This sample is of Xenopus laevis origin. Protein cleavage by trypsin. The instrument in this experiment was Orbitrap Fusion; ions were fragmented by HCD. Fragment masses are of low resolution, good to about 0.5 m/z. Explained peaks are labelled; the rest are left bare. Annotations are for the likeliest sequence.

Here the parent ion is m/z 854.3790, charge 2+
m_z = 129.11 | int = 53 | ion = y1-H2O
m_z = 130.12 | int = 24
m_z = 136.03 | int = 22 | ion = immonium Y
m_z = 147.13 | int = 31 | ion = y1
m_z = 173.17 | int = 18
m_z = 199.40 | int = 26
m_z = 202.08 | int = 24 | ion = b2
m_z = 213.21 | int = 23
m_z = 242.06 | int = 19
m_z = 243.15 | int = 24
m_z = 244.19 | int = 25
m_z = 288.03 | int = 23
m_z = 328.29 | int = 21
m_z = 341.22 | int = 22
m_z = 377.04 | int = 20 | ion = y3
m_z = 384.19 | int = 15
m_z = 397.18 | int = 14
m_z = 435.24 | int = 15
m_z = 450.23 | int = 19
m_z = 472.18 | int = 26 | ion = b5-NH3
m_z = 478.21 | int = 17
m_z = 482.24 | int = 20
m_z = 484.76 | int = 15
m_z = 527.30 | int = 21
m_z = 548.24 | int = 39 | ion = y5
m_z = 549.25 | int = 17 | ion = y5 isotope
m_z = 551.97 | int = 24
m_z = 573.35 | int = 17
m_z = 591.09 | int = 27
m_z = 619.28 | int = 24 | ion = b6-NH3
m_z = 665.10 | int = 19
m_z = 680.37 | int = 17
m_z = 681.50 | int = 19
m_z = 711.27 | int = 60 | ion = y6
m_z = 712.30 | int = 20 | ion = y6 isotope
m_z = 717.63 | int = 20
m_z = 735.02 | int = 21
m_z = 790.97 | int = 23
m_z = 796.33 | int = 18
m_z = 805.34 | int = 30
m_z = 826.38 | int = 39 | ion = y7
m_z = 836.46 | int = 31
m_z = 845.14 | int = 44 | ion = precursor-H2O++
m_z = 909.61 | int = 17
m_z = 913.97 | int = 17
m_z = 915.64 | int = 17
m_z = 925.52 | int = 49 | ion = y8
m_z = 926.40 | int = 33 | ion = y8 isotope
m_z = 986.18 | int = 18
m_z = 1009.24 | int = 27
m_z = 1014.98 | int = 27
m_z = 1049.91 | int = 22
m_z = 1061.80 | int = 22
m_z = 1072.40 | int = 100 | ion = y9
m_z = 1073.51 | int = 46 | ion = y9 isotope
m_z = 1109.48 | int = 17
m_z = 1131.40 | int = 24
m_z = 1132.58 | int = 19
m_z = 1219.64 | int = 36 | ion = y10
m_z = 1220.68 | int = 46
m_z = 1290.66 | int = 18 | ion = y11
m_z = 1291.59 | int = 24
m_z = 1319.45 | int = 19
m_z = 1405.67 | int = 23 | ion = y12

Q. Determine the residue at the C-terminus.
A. K = lysine.

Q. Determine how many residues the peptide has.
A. 15 residues in total.

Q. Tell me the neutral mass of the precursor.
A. By the relation M = (m/z − 1.00728) × 2, M is 1706.743 Da.

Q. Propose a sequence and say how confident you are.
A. {"NSTDAFFVDYGNTEK": "99%"}

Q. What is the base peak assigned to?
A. m/z 1072.40 is identified as y9, representing the last 9 residues (FVDYGNTEK), charge 1+.

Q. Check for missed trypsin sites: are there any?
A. Missed sites: 0.